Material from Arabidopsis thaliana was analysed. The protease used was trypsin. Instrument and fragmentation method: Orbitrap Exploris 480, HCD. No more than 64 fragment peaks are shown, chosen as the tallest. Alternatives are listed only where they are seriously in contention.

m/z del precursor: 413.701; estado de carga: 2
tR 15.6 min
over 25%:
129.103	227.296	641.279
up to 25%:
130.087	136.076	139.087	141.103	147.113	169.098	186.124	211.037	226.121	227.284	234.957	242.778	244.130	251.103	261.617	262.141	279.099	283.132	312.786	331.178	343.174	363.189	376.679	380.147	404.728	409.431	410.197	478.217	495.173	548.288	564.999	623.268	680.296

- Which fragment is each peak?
  y1 +K	147.11
y2 +D	262.14
y3 +T	363.19
y4 +D	478.22
y5 +Y	641.28
b2 +GK	186.12
b6	680.30
y1-H2O	129.10
y1-NH3	130.09
y2-H2O	244.13
y5-H2O	623.27
y6-NH3^2+	376.68
b2-NH3	169.10
b3-H2O	331.18
int YD-CO	251.10
int YD	279.10
int YDT	380.15
int YDTD	495.17
immonium Y	136.08

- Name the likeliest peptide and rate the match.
  GKYDTDK, secure

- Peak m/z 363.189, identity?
  m/z 363.189: y3, the last 3 residues (TDK), charge 1+.